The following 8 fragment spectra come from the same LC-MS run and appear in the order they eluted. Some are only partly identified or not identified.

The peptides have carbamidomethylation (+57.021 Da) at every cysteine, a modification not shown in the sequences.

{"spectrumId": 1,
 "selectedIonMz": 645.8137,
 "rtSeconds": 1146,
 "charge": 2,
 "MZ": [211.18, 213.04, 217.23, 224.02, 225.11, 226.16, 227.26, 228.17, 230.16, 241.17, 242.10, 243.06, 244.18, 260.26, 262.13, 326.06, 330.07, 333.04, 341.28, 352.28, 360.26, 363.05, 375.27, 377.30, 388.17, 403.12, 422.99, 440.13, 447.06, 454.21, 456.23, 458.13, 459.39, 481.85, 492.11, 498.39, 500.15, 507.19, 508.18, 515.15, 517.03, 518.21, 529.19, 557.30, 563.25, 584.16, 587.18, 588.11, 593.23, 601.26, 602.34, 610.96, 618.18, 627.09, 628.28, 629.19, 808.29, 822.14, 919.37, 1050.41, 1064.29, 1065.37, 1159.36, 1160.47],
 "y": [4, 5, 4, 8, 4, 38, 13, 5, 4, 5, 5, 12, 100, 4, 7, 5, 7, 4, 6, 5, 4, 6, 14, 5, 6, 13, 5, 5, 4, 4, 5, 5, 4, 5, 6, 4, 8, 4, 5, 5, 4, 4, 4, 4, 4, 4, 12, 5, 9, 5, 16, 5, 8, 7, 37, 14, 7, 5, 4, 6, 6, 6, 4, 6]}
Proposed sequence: unidentified

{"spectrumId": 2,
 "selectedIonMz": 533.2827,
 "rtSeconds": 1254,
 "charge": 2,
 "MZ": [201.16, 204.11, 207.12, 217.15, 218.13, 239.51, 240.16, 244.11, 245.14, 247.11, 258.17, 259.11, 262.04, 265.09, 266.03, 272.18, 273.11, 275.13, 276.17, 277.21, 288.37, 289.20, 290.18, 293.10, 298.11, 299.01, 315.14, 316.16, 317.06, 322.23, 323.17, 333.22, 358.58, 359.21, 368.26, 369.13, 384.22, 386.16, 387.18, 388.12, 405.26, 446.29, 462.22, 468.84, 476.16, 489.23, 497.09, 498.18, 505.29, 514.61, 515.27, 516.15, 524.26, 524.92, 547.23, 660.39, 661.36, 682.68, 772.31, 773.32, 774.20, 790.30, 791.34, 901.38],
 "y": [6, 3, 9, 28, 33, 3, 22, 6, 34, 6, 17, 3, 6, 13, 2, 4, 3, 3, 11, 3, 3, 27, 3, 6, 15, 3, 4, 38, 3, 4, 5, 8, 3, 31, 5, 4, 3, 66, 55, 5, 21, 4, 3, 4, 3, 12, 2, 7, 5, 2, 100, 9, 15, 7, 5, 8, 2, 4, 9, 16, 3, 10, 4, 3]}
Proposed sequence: EYIIRDEK [highly likely, 90%]
Mods: none
Molecular formula: C47H76N12O16
Monoisotopic mass: 1064.5502 Da
Mass error: +0.6 ppm
Assigned peaks: 258.17: y2-H2O+, 265.09: a2+, 275.13: b2-H2O+, 276.17: y2+, 293.10: b2+, 524.26: prec-H2O++, 547.23: y4+, 660.39: y5+, 661.36: y5+ 13C, 772.31: b6-H2O+, 773.32: y6+ or b6-NH3+, 790.30: b6+, 791.34: b6+ 13C, 901.38: b7-H2O+

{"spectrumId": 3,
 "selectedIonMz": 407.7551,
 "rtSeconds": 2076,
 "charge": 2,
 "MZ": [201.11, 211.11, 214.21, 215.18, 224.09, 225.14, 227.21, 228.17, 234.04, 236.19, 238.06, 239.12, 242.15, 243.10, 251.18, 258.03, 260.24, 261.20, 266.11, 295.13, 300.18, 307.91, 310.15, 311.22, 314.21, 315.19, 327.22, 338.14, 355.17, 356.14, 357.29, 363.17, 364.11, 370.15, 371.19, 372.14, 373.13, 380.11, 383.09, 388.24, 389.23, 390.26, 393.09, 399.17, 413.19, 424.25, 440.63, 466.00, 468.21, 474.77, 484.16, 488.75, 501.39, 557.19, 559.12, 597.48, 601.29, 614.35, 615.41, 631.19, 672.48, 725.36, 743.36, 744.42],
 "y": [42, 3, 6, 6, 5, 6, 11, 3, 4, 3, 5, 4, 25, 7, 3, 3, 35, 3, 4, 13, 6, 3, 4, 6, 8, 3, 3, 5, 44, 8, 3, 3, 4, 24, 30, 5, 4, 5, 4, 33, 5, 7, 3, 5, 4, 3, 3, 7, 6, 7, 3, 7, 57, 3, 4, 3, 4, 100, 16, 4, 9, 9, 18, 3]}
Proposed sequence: AELIQLK [highly likely, 85%]
Mods: none
Molecular formula: C37H67N9O11
Monoisotopic mass: 813.4960 Da
Mass error: -0.4 ppm
Assigned peaks: 201.11: b2+, 242.15: y2-H2O+, 260.24: y2+, 314.21: b3+, 371.19: y3-NH3+, 372.14: y3-NH3+ 13C, 388.24: y3+, 389.23: y3+ 13C, 501.39: y4+, 614.35: y5+, 615.41: y5+ 13C, 743.36: y6+, 744.42: y6+ 13C

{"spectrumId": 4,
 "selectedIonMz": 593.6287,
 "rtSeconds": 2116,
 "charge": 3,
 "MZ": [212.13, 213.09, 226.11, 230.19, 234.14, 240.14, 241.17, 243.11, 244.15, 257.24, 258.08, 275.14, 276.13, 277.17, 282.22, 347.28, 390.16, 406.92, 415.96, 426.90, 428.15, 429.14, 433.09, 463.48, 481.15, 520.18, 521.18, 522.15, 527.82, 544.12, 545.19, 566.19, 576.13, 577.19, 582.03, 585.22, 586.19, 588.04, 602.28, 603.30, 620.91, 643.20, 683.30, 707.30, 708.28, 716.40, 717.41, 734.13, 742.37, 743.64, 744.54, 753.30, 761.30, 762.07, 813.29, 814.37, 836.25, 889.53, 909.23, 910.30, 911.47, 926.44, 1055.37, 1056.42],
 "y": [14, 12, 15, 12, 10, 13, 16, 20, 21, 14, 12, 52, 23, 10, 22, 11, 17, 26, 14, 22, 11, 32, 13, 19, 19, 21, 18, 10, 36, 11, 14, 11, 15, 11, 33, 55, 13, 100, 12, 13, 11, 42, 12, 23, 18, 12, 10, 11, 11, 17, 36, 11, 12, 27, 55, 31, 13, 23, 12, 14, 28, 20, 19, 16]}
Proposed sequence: QESTRLDIEWMDKK [highly likely, 90%]
Mods: none
Molecular formula: C76H123N21O26S
Monoisotopic mass: 1777.8669 Da
Mass error: -1.5 ppm
Organism: Bacillus subtilis
Assigned peaks: 230.19: a2+, 240.14: b2-H2O+, 241.17: b2-NH3+, 257.24: y2-H2O+, 275.14: y2+, 390.16: y3+, 415.96: b7++, 428.15: b4-H2O+, 429.14: b4-NH3+, 527.82: b9-H2O++, 585.22: b5-NH3+, 586.19: b5-NH3+ 13C, 588.04: prec-H2O+++, 602.28: b5+, 707.30: y5+, 761.30: y12++, 836.25: y6+

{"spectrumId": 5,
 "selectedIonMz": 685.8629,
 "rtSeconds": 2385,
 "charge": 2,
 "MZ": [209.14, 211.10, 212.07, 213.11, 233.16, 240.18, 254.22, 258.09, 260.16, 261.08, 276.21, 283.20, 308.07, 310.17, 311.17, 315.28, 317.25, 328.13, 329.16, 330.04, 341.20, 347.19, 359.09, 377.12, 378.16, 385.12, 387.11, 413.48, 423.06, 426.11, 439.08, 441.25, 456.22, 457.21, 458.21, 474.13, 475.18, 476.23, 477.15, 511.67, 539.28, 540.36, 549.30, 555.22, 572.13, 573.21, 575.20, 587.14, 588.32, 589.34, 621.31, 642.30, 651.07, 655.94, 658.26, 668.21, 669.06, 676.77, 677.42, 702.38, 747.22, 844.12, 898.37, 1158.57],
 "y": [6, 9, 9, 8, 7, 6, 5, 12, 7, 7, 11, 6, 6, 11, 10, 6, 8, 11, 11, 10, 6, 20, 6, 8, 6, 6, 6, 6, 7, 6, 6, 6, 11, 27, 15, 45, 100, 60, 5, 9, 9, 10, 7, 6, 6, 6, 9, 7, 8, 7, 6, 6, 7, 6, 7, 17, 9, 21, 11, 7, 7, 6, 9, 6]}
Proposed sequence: QPVNDDELLSIK [about even, 50%]
Assigned peaks: 209.14: b2-NH3+, 260.16: y2+, 308.07: b3-NH3+, 329.16: y3-H2O+, 347.19: y3+, 439.08: b4+, 676.77: prec-H2O++, 702.38: y6+

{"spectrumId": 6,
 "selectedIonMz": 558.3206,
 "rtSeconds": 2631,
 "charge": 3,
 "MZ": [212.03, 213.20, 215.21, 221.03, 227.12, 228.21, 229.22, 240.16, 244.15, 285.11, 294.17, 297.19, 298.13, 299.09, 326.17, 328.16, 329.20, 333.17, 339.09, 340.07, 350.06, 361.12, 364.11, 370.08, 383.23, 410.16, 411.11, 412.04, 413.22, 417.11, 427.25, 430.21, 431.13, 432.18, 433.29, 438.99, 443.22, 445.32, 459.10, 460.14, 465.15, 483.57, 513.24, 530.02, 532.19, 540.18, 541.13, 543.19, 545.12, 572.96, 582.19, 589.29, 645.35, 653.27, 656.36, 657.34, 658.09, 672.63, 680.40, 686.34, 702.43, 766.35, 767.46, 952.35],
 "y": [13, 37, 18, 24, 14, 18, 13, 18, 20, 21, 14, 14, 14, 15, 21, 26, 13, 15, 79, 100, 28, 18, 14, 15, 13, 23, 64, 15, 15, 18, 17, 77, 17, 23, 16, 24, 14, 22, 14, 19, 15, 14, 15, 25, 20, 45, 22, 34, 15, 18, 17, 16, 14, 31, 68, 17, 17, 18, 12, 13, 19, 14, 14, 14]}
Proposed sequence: none found

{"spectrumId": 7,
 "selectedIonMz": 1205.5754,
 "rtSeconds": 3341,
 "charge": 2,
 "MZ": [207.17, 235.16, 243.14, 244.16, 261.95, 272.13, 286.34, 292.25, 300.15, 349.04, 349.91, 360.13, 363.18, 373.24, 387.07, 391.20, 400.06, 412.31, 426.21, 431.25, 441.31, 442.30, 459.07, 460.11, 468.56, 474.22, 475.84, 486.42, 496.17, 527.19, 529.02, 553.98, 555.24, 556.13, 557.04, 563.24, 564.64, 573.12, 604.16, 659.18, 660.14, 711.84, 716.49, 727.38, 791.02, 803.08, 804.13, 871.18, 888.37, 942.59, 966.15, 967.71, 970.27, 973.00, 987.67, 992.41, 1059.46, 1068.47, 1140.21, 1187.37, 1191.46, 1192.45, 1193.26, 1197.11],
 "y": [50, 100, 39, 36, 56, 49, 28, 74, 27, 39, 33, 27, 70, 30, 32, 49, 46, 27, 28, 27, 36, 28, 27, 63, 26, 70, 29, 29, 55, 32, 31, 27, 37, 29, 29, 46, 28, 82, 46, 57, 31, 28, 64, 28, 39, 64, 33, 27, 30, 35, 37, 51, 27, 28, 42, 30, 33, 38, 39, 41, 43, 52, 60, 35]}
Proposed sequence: none found

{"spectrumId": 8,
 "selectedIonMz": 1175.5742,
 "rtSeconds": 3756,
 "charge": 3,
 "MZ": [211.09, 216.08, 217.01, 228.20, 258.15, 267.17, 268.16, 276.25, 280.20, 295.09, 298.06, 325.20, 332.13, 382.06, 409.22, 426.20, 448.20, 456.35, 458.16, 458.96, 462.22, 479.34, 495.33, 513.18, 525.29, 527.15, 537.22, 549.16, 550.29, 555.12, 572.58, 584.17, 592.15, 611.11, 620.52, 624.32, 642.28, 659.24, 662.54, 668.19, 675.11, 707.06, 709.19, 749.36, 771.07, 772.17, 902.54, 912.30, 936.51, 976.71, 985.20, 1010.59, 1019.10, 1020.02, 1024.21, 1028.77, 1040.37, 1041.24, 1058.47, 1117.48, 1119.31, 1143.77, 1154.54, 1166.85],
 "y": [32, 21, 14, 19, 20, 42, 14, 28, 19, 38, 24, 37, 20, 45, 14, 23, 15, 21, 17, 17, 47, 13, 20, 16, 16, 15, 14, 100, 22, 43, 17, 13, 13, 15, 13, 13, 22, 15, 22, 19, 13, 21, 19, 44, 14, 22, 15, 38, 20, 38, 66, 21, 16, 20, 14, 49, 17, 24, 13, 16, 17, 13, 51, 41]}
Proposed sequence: unassigned

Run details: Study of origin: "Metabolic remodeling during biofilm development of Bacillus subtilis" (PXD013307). This one is from Bacillus subtilis subsp. subtilis NCIB 3610 = ATCC 6051 = DSM 10. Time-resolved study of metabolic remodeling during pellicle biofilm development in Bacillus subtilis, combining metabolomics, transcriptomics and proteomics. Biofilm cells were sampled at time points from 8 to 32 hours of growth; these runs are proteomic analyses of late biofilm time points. Sample conditions: strain: NCIB 3610; material: pellicle biofilm cells; time: 32 h. For digestion, trypsin was used. Ion dissociation was performed by HCD. Fragment masses are of low resolution, good to about 0.5 m/z.